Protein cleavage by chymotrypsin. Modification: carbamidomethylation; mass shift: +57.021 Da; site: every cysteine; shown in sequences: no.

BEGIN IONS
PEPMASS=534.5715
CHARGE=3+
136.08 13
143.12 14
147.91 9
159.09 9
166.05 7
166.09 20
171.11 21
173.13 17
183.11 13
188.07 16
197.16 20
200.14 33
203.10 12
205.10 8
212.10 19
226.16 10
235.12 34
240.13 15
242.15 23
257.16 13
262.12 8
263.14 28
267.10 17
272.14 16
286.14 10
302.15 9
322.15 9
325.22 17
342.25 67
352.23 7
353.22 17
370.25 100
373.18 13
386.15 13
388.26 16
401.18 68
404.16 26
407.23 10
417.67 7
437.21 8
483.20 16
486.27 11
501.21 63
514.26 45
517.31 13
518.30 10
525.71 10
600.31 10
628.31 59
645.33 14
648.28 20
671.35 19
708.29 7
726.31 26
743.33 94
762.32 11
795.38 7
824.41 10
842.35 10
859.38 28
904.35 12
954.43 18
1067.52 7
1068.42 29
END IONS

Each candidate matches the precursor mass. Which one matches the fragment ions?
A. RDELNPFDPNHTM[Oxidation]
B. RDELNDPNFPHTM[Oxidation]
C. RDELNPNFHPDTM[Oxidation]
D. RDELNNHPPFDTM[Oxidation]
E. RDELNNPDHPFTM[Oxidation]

Answer: B
b and y ions that find a matching peak: 7 for A, 13 for B, 6 for C, 6 for D and 8 for E.

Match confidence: 99%
Labelled peaks: 166.05 y1, 203.10 y2-64, 212.10 PN internal, 235.12 PH internal, 262.12 NF internal, 267.10 y2, 272.14 b2, 373.18 a3, 386.15 y3-18, 401.18 b3, 404.16 y3, 437.21 y4-64, 483.20 y4-18, 486.27 a4, 501.21 y4, 514.26 b4, 600.31 a5, 628.31 b5, 648.28 y5, 726.31 b6-17, 743.33 b6, 762.32 y6, 795.38 y7-64, 842.35 y7-17, 859.38 y7, 954.43 b8